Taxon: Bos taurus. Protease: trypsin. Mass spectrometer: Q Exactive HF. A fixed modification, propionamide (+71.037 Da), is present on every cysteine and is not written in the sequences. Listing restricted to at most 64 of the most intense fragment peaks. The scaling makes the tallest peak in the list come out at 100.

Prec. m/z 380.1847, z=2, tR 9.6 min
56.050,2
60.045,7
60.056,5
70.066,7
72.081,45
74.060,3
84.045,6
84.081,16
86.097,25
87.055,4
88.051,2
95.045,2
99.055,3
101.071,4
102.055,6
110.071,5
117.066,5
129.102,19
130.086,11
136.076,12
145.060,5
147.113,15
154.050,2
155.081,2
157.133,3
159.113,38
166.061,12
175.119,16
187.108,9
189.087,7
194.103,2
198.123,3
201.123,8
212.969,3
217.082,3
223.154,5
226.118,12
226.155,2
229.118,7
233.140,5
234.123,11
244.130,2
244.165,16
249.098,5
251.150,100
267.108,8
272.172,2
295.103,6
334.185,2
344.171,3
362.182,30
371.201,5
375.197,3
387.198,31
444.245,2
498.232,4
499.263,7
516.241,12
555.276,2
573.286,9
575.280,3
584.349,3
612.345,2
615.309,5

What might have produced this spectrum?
{"GSVEPDR": 0.95}

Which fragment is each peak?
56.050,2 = ?
60.045,7 = S immonium
60.056,5 = ?
70.066,7 = P immonium
72.081,45 = V immonium
74.060,3 = ?
84.045,6 = E-H2O immonium
84.081,16 = ?
86.097,25 = ?
87.055,4 = ?
88.051,2 = ?
95.045,2 = ?
99.055,3 = ?
101.071,4 = ?
102.055,6 = E immonium
110.071,5 = ?
117.066,5 = a2
129.102,19 = ?
130.086,11 = ?
136.076,12 = ?
145.060,5 = b2
147.113,15 = ?
154.050,2 = ?
155.081,2 = ?
157.133,3 = ?
159.113,38 = ?
166.061,12 = ?
175.119,16 = y1
187.108,9 = ?
189.087,7 = ?
194.103,2 = ?
198.123,3 = ?
201.123,8 = ?
212.969,3 = ?
217.082,3 = ?
223.154,5 = ?
226.118,12 = b3-H2O
226.155,2 = ?
229.118,7 = ?
233.140,5 = ?
234.123,11 = ?
244.130,2 = b3
244.165,16 = ?
249.098,5 = ?
251.150,100 = ?
267.108,8 = ?
272.172,2 = ?
295.103,6 = ?
334.185,2 = ?
344.171,3 = ?
362.182,30 = ?
371.201,5 = ?
375.197,3 = ?
387.198,31 = y3
444.245,2 = ?
498.232,4 = y4-H2O
499.263,7 = ?
516.241,12 = y4
555.276,2 = ?
573.286,9 = ?
575.280,3 = ?
584.349,3 = ?
612.345,2 = ?
615.309,5 = y5

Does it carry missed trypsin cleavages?
Count: 0.

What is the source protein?
N-acetylated-alpha-linked acidic dipeptidase 2 (NAALAD2, A0AAA9TAD7), residues 354 to 360.